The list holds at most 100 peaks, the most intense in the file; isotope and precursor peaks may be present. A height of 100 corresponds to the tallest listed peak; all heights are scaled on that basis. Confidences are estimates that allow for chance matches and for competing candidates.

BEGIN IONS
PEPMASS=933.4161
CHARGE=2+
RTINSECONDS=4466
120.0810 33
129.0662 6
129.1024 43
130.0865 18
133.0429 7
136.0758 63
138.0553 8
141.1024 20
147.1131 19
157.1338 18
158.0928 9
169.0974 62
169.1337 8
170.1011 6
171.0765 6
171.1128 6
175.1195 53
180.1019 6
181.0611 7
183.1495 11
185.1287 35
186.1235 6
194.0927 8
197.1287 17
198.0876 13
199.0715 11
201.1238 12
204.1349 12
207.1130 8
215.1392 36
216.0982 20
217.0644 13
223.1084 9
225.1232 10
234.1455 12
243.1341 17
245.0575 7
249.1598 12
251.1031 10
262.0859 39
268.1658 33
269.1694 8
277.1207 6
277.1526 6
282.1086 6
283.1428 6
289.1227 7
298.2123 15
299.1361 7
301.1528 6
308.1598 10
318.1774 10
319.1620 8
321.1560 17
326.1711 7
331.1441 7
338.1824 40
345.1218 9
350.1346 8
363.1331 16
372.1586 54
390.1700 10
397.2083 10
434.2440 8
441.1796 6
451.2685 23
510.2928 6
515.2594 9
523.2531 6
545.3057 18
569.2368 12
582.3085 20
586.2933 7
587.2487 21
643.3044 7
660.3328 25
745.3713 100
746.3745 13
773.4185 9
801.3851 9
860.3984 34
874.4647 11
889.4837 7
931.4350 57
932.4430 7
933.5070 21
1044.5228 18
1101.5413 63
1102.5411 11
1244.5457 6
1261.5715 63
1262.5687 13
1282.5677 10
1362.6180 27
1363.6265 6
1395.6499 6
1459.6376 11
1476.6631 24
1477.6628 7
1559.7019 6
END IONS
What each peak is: y1 +R at 175.1195; y2 +Y at 338.1824; y3 +I at 451.2685; y4 +M at 582.3085; y5 +Y at 745.3713; y6 +D at 860.3984; y7 +A at 931.4350; y8 +L at 1044.5228; y9 +G at 1101.5413; y10 +C[Carbamidomethyl] at 1261.5715; y11 +T at 1362.6180; y12 +N at 1476.6631; b2 +EI at 243.1341; b3 +M[Oxidation] at 390.1700; y1-NH3 at 158.0928; y2-NH3 at 321.1560; y3-NH3 at 434.2440; y10-NH3 at 1244.5457; y12-NH3 at 1459.6376; y13-CH4SO at 1559.7019; b2-H2O at 225.1232; b3-CH4SO at 326.1711; b3-H2O at 372.1586; b5-H2O at 587.2487; a2 at 215.1392; int LA-CO at 157.1338; int GL at 171.1128; int LA at 185.1287; int NT-H2O at 198.0876; int NT at 216.0982; int IY-CO at 249.1598; int M[Oxidation]N at 262.0859; int IY at 277.1526; int C[Carbamidomethyl]GL at 331.1441; int M[Oxidation]NT-H2O at 345.1218; int ADY at 350.1346; int M[Oxidation]NT at 363.1331; immonium C(cam) at 133.0429; immonium Y at 136.0758; y5 isotope at 746.3745; y7 isotope at 932.4430; y9 isotope at 1102.5411; y10 isotope at 1262.5687; y11 isotope at 1363.6265; y12 isotope at 1477.6628
Sequences that fit:
  EIM[Oxidation]NTC[Carbamidomethyl]GLADYMIYR (confidence 99%)
Monoisotopic mass: 1864.8158 Da
Precursor error: +1.0 ppm
Explained intensity: 61%
Bond coverage: 13 of 14
From protein: Oligopeptide/dipeptide ABC transporter, ATP-binding protein (TDE_1067, Q73NT5)
Taxon: Treponema denticola
Measured neutral mass: 1864.818 Da
Order not shown by the fragments: E1-I2

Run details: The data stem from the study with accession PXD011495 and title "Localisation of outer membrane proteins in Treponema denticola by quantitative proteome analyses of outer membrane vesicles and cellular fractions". The sample comes from Treponema denticola ATCC 35405. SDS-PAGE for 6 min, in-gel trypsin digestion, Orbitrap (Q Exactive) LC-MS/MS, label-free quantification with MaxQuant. Conditions of this sample: strain: ATCC 35405. Digested with trypsin. Mass spectrometer Q Exactive, fragmentation HCD.